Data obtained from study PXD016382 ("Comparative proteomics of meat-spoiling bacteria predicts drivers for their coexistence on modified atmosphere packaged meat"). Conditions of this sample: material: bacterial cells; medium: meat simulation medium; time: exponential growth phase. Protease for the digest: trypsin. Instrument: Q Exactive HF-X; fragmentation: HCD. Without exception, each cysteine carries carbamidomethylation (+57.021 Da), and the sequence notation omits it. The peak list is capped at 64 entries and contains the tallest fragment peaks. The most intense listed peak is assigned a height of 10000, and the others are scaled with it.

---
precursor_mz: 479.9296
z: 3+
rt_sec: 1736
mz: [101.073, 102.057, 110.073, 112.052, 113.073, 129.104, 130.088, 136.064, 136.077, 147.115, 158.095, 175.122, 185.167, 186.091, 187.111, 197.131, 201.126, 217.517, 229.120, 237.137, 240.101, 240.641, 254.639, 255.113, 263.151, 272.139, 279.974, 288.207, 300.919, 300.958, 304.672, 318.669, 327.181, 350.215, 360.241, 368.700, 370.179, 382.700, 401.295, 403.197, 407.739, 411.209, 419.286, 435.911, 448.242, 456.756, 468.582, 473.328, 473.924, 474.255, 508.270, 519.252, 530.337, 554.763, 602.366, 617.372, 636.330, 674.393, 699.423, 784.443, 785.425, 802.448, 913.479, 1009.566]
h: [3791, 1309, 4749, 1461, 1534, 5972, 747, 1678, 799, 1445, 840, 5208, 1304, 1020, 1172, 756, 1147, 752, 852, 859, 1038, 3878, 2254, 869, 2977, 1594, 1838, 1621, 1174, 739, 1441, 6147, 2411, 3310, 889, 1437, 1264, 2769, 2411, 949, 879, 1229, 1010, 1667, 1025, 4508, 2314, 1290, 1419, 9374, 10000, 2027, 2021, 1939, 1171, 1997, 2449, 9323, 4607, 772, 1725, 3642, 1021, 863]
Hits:
* DRVHQQGSELIR, probability 99%
Chemical formula: C59H100N22O20
Cleavages seen: 9 of 11
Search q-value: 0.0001
From protein: Rqc2 homolog RqcH (rqcH, A0A2R8A0A1)
Residues whose order the peaks leave open: D1-R2, V3-H4
What each peak is: 101.073 [Imm-Q], 102.057 [Imm-E], 110.073 [Imm-H], 158.095 [y1-NH3], 175.122 [y1], 186.091 [int(QG)], 237.137 [int(VH)], 254.639 [b4++], 255.113 [b2-NH3], 272.139 [b2], 288.207 [y2], 318.669 [b5++], 382.700 [b6++], 401.295 [y3], 411.209 [b7++], 456.756 [y8-H2O++], 473.924 [precursor-H2O+++], 474.255 [precursor-NH3+++], 508.270 [b4], 519.252 [b9++], 530.337 [y4], 617.372 [y5], 636.330 [b5], 674.393 [y6], 784.443 [y7-H2O], 785.425 [y7-NH3], 802.448 [y7], 913.479 [y8-NH3]